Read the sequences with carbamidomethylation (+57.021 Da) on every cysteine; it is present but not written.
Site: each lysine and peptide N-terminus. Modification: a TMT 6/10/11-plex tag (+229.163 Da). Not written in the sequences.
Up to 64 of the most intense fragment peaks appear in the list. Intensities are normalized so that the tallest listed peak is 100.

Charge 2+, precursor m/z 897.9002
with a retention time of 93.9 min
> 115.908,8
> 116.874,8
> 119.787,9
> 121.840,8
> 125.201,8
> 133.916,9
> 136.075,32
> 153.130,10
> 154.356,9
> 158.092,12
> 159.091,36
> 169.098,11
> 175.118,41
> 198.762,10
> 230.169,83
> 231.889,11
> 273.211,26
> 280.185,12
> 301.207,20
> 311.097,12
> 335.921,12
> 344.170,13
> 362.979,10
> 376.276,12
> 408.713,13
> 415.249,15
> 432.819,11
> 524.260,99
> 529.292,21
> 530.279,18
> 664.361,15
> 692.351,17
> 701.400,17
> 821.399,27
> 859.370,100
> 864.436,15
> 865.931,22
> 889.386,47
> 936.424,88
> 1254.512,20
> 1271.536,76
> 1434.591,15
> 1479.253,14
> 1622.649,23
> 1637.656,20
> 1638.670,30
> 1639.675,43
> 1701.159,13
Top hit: ANNYEDYGDYWR
Match confidence: 99%
Modifications: only the fixed ones
Elemental formula: C78[13C]4H108N19[15N]O26
Precursor error: +0.6 ppm
Explained intensity: 67%
Bond coverage: 9 of 11
Stretches of unproven order: Y7-D9
Ions assigned: 175.118 = y1; 524.260 = y3; 859.370 = y6; 301.207 = b1; 415.249 = b2; 529.292 = b3; 692.351 = b4; 821.399 = b5; 936.424 = b6; 1271.536 = b9; 1434.591 = b10; 158.092 = y1-NH3; 344.170 = y2-NH3; 1254.512 = b9-NH3; 273.211 = a1; 664.361 = a4; 889.386 = prec-NH3++; 136.075 = immonium Y; 159.091 = immonium W; 230.169 = whole tag

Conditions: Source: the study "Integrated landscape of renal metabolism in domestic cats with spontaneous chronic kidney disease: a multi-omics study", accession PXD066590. In terms of species, the sample is from Felis catus. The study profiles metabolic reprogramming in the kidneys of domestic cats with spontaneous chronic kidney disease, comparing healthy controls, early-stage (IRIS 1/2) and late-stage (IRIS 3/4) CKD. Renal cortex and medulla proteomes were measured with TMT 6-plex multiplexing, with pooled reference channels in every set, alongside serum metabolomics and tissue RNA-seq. Sample details: material: kidney cortex. The proteins were cleaved with trypsin. Instrument = Orbitrap Fusion Lumos.